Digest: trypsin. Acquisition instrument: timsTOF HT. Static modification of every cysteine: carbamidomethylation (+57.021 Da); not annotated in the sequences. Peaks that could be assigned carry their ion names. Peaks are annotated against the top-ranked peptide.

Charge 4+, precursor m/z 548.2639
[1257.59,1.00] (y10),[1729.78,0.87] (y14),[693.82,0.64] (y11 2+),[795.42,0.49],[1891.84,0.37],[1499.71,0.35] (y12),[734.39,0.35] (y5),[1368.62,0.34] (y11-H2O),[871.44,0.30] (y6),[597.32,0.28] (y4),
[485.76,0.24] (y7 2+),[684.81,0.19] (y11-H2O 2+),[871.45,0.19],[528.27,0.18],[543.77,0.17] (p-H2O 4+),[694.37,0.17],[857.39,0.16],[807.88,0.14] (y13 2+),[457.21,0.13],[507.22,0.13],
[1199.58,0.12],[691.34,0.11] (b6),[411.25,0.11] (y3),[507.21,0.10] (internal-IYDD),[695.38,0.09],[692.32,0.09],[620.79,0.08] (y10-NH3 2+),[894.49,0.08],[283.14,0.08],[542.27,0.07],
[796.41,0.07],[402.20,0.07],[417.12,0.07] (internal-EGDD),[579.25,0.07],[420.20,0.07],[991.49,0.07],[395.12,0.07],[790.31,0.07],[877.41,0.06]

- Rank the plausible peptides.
  ALIYDDLEGDDVHHWVHR (high, 99%)

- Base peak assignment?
  The identity of the m/z 1257.59 peak is y10: the last 10 residues (GDDVHHWVHR), charge 1+.

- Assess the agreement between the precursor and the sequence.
  The theoretical value, m/z 548.2645, yields a relative error of -1.1 ppm.

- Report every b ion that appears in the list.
  b6.

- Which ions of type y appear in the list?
  y3, y4, y5, y6, y7, y10, y11, y12, y13 and y14.